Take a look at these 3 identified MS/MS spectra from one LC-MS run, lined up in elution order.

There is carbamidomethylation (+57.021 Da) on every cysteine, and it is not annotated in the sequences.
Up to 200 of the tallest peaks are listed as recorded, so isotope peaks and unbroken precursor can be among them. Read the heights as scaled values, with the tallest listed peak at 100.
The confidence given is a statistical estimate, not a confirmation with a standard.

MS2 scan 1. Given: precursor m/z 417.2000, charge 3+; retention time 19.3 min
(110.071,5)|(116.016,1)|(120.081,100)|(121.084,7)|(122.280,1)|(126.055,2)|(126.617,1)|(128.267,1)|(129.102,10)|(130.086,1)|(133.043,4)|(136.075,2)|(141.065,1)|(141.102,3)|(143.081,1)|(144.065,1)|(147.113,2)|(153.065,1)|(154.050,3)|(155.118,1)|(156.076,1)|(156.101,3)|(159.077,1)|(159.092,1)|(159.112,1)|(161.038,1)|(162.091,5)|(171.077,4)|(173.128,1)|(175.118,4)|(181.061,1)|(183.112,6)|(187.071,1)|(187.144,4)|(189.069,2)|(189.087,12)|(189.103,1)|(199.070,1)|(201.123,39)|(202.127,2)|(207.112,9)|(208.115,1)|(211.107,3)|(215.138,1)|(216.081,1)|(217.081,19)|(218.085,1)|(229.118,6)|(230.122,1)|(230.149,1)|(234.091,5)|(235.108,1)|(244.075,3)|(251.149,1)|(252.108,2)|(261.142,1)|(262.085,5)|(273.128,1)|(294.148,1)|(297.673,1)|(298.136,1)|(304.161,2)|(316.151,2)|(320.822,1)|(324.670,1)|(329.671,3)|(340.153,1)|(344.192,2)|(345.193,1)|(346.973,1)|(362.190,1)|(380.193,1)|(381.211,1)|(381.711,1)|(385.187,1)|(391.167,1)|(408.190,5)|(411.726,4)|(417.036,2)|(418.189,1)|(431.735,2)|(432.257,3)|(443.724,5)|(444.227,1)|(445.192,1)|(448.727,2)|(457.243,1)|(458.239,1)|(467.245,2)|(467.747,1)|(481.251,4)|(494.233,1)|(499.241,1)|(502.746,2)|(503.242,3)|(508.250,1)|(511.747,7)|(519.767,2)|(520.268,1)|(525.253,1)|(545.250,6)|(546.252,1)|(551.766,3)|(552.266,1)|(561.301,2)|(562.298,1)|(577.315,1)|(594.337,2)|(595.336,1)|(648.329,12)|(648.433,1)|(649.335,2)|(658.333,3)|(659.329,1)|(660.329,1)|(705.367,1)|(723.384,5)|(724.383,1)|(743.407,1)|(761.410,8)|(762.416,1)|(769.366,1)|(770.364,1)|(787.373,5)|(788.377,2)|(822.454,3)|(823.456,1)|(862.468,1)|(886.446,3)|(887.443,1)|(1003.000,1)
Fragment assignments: 147.113 (y1 +K); 294.148 (y2 +M[Oxidation]); 408.190 (y3 +N); 545.250 (y4 +H); 273.128 (y4 2+); 658.333 (y5 +L); 329.671 (y5 2+); 787.373 (y6 +E); 886.446 (y7 +V); 443.724 (y7 2+); 508.250 (y8 2+ +E); 551.766 (y9 2+ +S); 235.108 (b2 +FS); 129.102 (y1-H2O); 130.086 (y1-NH3); 230.149 (y2-CH4SO); 344.192 (y3-CH4SO); 391.167 (y3-NH3); 481.251 (y4-CH4SO); 594.337 (y5-CH4SO); 297.673 (y5-CH4SO 2+); 723.384 (y6-CH4SO); 769.366 (y6-H2O); 385.187 (y6-H2O 2+); 411.726 (y7-CH4SO 2+); 499.241 (y8-H2O 2+); 519.767 (y9-CH4SO 2+); 207.112 (a2); 189.087 (int SE-CO); 199.070 (int SE-H2O); 201.123 (int EV-CO); 211.107 (int EV-H2O); 217.081 (int SE); 229.118 (int EV); 234.091 (int NM[Oxidation]-CO); 251.149 (int LH); 252.108 (int HN); 262.085 (int NM[Oxidation]); 316.151 (int SEV); 380.193 (int ELH); 445.192 (int SEVE); 494.233 (int ELHN); 110.071 (H immonium); 120.081 (F immonium); 121.084 (F immonium iso1); 202.127 (int EV-CO iso1); 208.115 (a2 iso1); 218.085 (int SE iso1); 230.122 (int EV iso1); 345.193 (y3-CH4SO iso1); 444.227 (y7 2+ iso1); 520.268 (y9-CH4SO 2+ iso1); 546.252 (y4 iso1); 552.266 (y9 2+ iso1); 595.336 (y5-CH4SO iso1); 724.383 (y6-CH4SO iso1); 770.364 (y6-H2O iso1); 788.377 (y6 iso1); 887.443 (y7 iso1)
Best match: FSEVELHNM[Oxidation]K [99%]

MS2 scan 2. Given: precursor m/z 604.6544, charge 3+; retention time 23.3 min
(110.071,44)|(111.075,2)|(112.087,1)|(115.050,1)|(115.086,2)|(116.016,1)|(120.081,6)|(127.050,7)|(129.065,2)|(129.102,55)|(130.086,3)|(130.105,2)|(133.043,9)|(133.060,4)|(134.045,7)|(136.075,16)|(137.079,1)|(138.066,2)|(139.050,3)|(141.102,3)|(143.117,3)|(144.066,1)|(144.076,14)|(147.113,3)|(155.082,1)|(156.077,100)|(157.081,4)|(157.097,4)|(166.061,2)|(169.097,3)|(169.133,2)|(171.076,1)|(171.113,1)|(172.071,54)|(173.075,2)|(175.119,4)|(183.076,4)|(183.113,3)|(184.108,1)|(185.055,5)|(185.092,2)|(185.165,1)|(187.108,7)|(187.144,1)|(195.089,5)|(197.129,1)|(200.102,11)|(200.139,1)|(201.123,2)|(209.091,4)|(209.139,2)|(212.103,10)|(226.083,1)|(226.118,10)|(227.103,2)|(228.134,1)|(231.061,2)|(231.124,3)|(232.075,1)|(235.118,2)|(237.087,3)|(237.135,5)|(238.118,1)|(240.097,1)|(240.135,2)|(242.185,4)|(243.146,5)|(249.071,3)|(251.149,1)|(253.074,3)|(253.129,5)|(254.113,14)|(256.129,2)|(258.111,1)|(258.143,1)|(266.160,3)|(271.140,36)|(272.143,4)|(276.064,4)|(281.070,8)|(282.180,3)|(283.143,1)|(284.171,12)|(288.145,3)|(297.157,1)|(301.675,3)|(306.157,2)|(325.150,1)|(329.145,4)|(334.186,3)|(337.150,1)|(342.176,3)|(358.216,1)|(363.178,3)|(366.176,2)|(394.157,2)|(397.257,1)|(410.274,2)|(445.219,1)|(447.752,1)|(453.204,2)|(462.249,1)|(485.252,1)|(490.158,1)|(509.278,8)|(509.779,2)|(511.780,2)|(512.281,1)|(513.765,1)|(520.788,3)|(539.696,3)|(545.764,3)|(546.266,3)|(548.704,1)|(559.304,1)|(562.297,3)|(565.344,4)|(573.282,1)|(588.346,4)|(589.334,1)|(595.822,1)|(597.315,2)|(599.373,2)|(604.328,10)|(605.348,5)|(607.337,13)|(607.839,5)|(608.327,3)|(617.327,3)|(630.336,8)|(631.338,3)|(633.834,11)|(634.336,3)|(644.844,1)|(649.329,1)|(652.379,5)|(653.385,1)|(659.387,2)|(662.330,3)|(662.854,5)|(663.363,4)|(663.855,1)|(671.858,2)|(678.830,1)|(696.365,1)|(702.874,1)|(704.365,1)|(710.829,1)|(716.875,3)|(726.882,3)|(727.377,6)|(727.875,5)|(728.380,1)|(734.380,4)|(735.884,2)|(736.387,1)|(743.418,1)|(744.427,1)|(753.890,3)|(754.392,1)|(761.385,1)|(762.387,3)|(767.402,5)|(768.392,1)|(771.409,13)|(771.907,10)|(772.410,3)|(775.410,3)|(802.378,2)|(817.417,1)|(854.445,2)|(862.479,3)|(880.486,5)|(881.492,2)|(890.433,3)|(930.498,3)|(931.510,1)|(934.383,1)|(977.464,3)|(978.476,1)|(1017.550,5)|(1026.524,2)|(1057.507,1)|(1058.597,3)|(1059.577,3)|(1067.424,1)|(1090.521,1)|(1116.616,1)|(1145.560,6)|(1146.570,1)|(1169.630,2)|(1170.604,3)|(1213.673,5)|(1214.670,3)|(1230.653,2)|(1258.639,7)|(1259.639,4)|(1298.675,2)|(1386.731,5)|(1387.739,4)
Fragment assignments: 156.077 (y1 +H); 284.171 (y2 +K); 397.257 (y3 +I); 565.344 (y5 +PA); 652.379 (y6 +S); 767.402 (y7 +D); 880.486 (y8 +L); 1017.550 (y9 +H); 509.278 (y9 2+); 1116.616 (y10 +V); 1213.673 (y11 +P); 607.337 (y11 2+); 671.858 (y12 2+ +E); 735.884 (y13 2+ +Q); 771.409 (y14 2+ +A); 172.071 (b2 +NG); 271.140 (b3 +V); 342.176 (b4 +A); 138.066 (y1-H2O); 266.160 (y2-H2O); 862.479 (y8-H2O); 662.854 (y12-H2O 2+); 726.882 (y13-H2O 2+); 727.377 (y13-NH3 2+); 253.129 (b3-H2O); 254.113 (b3-NH3); 325.150 (b4-NH3); 453.204 (b5-NH3); 144.076 (a2); 243.146 (a3); 129.102 (int GV-CO); 141.102 (int PA-CO); 143.117 (int VA-CO); 157.097 (int GV); 169.097 (int PA); 169.133 (int PV-CO); 171.113 (int VA); 185.092 (int SP); 197.129 (int PV); 200.102 (int AQ); 209.091 (int EP-H2O); 209.139 (int VH-CO); 227.103 (int EP); 228.134 (int GVA); 237.135 (int VH); 238.118 (int SPA-H2O); 240.097 (int QE-H2O); 242.185 (int IK); 251.149 (int HL); 256.129 (int SPA); 258.111 (int QE); 282.180 (int PAI); 329.145 (int AQE); 334.186 (int PVH); 366.176 (int HLD); 410.274 (int PAIK); 562.297 (int PVHLD); 649.329 (int PVHLDS); 110.071 (H immonium); 111.075 (H immonium iso1); 130.105 (int GV-CO iso1); 157.081 (y1 iso1); 173.075 (b2 iso1); 272.143 (b3 iso1); 509.779 (y9 2+ iso1); 607.839 (y11 2+ iso1); 653.385 (y6 iso1); 727.875 (y13-NH3 2+ iso1); 728.380 (y13-NH3 2+ iso2); 736.387 (y13 2+ iso1); 771.907 (y14 2+ iso1); 772.410 (y14 2+ iso2); 881.492 (y8 iso1); 1214.670 (y11 iso1)
Best match: NGVAQEPVHLDSPAIKH [99%]

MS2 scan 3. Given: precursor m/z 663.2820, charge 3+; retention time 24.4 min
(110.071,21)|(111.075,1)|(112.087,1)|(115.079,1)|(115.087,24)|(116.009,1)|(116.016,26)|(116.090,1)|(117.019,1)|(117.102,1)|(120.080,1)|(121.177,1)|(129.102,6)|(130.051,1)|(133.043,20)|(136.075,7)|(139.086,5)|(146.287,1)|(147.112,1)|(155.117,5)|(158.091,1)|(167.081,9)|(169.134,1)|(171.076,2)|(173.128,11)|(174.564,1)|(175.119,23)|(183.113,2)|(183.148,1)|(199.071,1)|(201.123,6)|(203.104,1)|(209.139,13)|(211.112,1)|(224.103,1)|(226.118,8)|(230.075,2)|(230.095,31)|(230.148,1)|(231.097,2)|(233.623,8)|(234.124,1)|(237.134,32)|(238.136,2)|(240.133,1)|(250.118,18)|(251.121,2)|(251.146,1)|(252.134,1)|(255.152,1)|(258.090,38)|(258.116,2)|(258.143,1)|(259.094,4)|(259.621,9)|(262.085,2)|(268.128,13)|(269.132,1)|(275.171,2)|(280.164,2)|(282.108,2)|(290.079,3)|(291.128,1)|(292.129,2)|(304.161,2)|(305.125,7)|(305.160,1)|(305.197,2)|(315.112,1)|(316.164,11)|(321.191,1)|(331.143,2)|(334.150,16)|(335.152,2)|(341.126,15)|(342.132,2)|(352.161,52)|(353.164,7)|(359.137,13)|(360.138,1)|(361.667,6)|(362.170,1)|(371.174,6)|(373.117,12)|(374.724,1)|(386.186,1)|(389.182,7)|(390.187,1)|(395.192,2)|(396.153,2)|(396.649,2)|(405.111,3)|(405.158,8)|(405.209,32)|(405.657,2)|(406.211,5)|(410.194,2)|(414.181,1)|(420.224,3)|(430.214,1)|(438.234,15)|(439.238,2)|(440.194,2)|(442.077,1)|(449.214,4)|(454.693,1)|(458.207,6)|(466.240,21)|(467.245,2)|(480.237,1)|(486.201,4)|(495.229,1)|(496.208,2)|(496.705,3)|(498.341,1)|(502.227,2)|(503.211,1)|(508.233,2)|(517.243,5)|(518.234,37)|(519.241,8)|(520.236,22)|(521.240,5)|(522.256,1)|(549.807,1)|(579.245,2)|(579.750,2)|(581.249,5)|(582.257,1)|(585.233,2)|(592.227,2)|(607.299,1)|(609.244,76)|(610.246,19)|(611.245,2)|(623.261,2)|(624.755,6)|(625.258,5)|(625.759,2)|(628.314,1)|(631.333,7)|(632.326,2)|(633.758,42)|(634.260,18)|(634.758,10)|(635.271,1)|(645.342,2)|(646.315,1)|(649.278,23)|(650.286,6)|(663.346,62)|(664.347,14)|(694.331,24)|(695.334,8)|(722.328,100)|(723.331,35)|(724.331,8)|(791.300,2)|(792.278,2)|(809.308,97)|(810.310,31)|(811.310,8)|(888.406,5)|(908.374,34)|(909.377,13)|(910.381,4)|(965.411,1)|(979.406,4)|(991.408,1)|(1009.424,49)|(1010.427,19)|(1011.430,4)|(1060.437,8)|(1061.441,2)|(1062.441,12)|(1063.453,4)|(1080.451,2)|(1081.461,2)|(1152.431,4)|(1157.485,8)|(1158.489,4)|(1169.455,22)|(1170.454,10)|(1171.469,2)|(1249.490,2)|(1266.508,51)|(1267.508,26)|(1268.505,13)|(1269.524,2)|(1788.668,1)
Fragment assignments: 175.119 (y1 +R); 304.161 (y2 +E); 405.209 (y3 +T); 520.236 (y4 +D); 649.278 (y5 +E); 809.308 (y6 +C); 405.158 (y6 2+); 908.374 (y7 +V); 454.693 (y7 2+); 1009.424 (y8 +T); 1169.455 (y9 +C); 585.233 (y9 2+); 1266.508 (y10 +P); 633.758 (y10 2+); 237.134 (b2 +HV); 352.161 (b3 +D); 449.214 (b4 +P); 609.244 (b5 +C); 305.125 (b5 2+); 722.328 (b6 +L); 361.667 (b6 2+); 410.194 (b7 2+ +P); 979.406 (b8 +C); 1080.451 (b9 +T); 158.091 (y1-NH3); 502.227 (y4-H2O); 503.211 (y4-NH3); 791.300 (y6-H2O); 792.278 (y6-NH3); 396.153 (y6-H2O 2+); 991.408 (y8-H2O); 496.208 (y8-H2O 2+); 496.705 (y8-NH3 2+); 1152.431 (y9-NH3); 1249.490 (y10-NH3); 624.755 (y10-H2O 2+); 334.150 (b3-H2O); 1062.441 (b9-H2O); 209.139 (a2); 581.249 (a5); 694.331 (a6); 173.128 (int TV-CO); 183.113 (int TV-H2O); 201.123 (int TV); 203.104 (int TE-CO); 230.095 (int PC-CO); 231.097 (int TE); 258.090 (int PC); 262.085 (int CT); 290.079 (int CE); 341.126 (int PCT-H2O); 359.137 (int PCT); 371.174 (int PCL); 373.117 (int DPC); 458.207 (int PCTV); 486.201 (int DPCL); 110.071 (H immonium); 112.087 (R-NH3 immonium); 133.043 (C(cam) immonium); 111.075 (H immonium iso1); 238.136 (b2 iso1); 259.094 (int PC iso1); 335.152 (b3-H2O iso1); 342.132 (int PCT-H2O iso1); 353.164 (b3 iso1); 360.138 (int PCT iso1); 362.170 (b6 2+ iso1); 405.657 (y6 2+ iso1); 406.211 (y3 iso1); 521.240 (y4 iso1); 582.257 (a5 iso1); 610.246 (b5 iso1); 611.245 (b5 iso2); 625.258 (y10-H2O 2+ iso1); 625.759 (y10-H2O 2+ iso2); 634.260 (y10 2+ iso1); 634.758 (y10 2+ iso2); 650.286 (y5 iso1); 695.334 (a6 iso1); 723.331 (b6 iso1); 724.331 (b6 iso2); 810.310 (y6 iso1); 811.310 (y6 iso2); 909.377 (y7 iso1); 910.381 (y7 iso2); 1010.427 (y8 iso1); 1011.430 (y8 iso2); 1063.453 (b9-H2O iso1); 1081.461 (b9 iso1); 1170.454 (y9 iso1); 1267.508 (y10 iso1); 1268.505 (y10 iso2)
Best match: HVDPCLPCTVCEDTER [99%]

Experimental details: Sample origin: Homo sapiens. Urine ultrafiltration separating proteins (retentate, digested) from endogenous peptides (filtrate); each fractionated into pooled fractions (3-5, 6, 7-9); LC-MS/MS on Q Exactive, duplicate injections. Sample details: material: urine; clinical group: healthy; extract: protein fraction (ultrafiltration retentate, digested); fraction: fraction 6; method: LC-MS/MS, Q Exactive. MS2 fragmentation method: HCD.